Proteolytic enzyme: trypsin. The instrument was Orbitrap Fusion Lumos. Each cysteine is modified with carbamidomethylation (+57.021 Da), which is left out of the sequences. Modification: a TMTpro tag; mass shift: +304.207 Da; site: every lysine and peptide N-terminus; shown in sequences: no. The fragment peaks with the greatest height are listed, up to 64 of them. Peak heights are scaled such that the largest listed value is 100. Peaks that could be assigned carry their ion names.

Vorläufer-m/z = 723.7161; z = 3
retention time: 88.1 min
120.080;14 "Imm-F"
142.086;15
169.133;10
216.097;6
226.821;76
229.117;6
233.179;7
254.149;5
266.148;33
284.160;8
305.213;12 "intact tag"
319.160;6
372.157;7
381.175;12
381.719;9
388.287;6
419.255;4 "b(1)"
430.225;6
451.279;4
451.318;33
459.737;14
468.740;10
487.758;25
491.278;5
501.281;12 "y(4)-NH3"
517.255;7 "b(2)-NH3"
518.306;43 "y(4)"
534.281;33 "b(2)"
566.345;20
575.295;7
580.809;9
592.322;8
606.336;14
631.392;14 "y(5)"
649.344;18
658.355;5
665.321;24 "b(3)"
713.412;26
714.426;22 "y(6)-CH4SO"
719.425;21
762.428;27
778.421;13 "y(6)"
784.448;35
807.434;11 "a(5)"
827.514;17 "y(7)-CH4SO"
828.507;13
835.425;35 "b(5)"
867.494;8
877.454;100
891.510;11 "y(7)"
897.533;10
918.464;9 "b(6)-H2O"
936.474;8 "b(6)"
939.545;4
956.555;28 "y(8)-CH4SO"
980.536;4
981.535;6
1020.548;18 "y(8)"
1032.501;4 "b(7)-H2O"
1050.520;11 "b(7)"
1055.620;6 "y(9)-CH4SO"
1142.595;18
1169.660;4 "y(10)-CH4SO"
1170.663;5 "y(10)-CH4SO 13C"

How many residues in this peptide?
Its length is 16 residues.

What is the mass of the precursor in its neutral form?
2168.126 Da, which is the difference m/z − 1.00728 multiplied by 3.

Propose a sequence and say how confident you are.
NDMGLTNVEIM[Oxidation]IPFVR - 99%
Likely interfering peptide: DATGIDPVSLIAFDK (3+), giving y(1) 451.318, b(2) 491.278, y(2) 566.345, b(3) 592.322, b(4) 649.344, y(3) 713.412, b(5) 762.428, y(4) 784.448, b(6) 877.454, y(5) 897.533